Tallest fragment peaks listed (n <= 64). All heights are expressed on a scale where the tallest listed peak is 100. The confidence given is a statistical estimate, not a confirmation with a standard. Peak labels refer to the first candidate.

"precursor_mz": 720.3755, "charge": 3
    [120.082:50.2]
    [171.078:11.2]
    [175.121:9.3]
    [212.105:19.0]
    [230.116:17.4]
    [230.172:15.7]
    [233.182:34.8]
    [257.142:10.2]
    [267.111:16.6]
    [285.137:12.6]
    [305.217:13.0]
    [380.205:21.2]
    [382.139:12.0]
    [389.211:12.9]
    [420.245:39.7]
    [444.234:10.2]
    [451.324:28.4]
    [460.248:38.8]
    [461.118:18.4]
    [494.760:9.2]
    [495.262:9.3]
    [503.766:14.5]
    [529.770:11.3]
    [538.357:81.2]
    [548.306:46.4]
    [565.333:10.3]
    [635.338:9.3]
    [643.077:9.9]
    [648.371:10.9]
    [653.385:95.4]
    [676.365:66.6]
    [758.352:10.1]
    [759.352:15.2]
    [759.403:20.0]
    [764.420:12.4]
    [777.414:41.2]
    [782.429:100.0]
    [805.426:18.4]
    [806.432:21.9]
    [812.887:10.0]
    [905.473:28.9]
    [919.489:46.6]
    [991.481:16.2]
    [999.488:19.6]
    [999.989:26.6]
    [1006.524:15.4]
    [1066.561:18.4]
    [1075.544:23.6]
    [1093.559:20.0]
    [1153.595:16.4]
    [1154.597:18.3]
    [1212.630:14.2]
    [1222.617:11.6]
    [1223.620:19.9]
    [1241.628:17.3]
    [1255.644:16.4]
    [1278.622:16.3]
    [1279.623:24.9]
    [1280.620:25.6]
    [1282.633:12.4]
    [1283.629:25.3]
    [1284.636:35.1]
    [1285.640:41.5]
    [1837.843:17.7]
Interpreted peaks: 120.08: immonium F, 212.11: internal QT-H2O, 230.12: internal QT, 257.14: internal FH-CO, 267.11: internal HE, 285.14: internal FH, 305.22: whole tag, 382.14: internal HED, 420.25: b1, 451.32: y1, 460.25: y5(2+), 538.36: y2, 548.31: b2, 648.37: a3, 653.39: y3, 676.37: b3, 759.40: b4-H2O, 764.42: y4-H2O, 777.41: b4, 782.43: y4, 905.47: b5, 919.49: y5, 1006.52: b6, 1066.56: y6, 1075.54: b7-H2O, 1093.56: b7, 1153.60: y7, 1154.60: y7 isotope, 1222.62: b8-H2O
Candidate peptides:
1) (tmtpro)-DQQTQTSFHEDSK(tmtpro): high
Calculated monoisotopic mass: 2158.0788 Da
Mass error: +12.0 ppm
Intensity explained: 60%
Protein's organism: Mus musculus
Neutral mass: 2158.105 Da
Stretches of unproven order: none

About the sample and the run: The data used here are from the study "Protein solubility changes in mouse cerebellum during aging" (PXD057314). The material is from Mus musculus. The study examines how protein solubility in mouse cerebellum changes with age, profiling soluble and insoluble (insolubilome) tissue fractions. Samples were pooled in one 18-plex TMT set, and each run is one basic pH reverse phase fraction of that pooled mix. Experimental condition: run type: fraction series; material: cerebellum; fraction: 42. Protease: trypsin. Spectra were acquired by HCD fragmentation; the instrument was Orbitrap Exploris 480.